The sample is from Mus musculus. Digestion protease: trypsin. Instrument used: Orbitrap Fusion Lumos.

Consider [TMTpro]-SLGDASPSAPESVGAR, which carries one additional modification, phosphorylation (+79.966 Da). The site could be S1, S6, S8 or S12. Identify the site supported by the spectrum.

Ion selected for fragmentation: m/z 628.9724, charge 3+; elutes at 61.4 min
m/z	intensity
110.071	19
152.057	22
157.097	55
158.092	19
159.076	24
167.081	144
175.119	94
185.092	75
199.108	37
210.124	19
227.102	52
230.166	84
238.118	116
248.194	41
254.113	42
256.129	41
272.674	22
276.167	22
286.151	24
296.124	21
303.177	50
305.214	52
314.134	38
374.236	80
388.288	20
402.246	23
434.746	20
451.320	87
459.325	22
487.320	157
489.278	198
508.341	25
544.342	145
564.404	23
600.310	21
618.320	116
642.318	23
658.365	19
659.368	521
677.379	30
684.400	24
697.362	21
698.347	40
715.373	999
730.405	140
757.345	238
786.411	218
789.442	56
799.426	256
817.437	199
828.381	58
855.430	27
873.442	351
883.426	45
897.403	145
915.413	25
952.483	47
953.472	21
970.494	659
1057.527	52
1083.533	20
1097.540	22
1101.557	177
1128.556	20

The modification is assigned to S1: [TMTpro]-S[Phospho]LGDASPSAPESVGAR. What is seen for b4 at 757.345, b5 at 828.381 and y11 at 1057.527 fits S1 and does not fit S6. There is a fit between b4 at 757.345, y9 at 873.442 and y10 at 970.494 and S1, and none between b4 at 757.345, y9 at 873.442 and y10 at 970.494 and S8. Ion evidence (y7 at 715.373, y9 at 873.442 and y10 at 970.494) fits S1, not S12.

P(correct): 99%
Fragment matches: 715.373: y7; 970.494: y10; 659.368: b4-H3PO4; 873.442: y9; 757.345: b4; 786.411: y8; 817.437: b6-H3PO4; 489.278: y5; 487.320: b2-H3PO4; 897.403: b6-H2O; 544.342: b3-H3PO4; 167.081: int(SP-H2O); 730.405: b5-H3PO4; 238.118: int(ASP-H2O); 618.320: y6; 175.119: y1; 185.092: int(SP); 828.381: b5; 157.097: int(VG); 1057.527: y11; 305.214: intact tag; 227.102: int(PE); 303.177: y3; 952.483: y10-H2O; 256.129: int(ASP); 698.347: y7-NH3; 314.134: int(PES); 199.108: int(PE-CO); 855.430: y9-H2O; 915.413: b6; 286.151: y3-NH3; 159.076: int(AS); 402.246: y4; 642.318: b3; 953.472: y10-NH3; 697.362: y7-H2O; 600.310: y6-H2O; 296.124: int(PES-H2O); 1128.556: y12; 158.092: y1-NH3